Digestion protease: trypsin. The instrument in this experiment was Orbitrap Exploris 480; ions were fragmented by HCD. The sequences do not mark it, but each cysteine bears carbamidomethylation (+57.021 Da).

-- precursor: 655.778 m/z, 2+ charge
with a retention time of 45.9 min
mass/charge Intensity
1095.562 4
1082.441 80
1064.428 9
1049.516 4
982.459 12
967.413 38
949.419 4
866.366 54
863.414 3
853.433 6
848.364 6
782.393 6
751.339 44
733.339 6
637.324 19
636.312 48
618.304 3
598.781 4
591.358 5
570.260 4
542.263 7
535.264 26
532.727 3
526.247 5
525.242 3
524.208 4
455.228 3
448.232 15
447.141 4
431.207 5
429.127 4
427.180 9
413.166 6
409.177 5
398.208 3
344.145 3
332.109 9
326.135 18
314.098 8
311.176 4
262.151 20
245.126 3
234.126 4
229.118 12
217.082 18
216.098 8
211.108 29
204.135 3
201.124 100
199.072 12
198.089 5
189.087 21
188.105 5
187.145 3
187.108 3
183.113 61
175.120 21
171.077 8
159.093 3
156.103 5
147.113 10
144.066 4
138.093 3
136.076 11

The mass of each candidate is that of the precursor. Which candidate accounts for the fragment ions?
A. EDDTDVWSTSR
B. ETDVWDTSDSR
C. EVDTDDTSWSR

Answer: C
Matched fragment ions of the b and y series: 3 for A, 3 for B and 11 for C.

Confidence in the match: 0.99
Assigned peaks: 175.12 y1, 262.15 y2, 448.23 y3, 535.26 y4, 636.31 y5, 751.34 y6, 866.37 y7, 967.41 y8, 1082.44 y9, 229.12 b2, 344.15 b3, 245.13 y2-NH3, 431.21 y3-NH3, 618.30 y5-H2O, 1064.43 y9-H2O, 211.11 b2-H2O, 326.14 b3-H2O, 427.18 b4-H2O, 201.12 a2, 171.08 internal TS-H2O, 189.09 internal TS, 199.07 internal DT-H2O, 217.08 internal DT, 314.10 internal DTD-H2O, 332.11 internal DTD, 159.09 Imm-W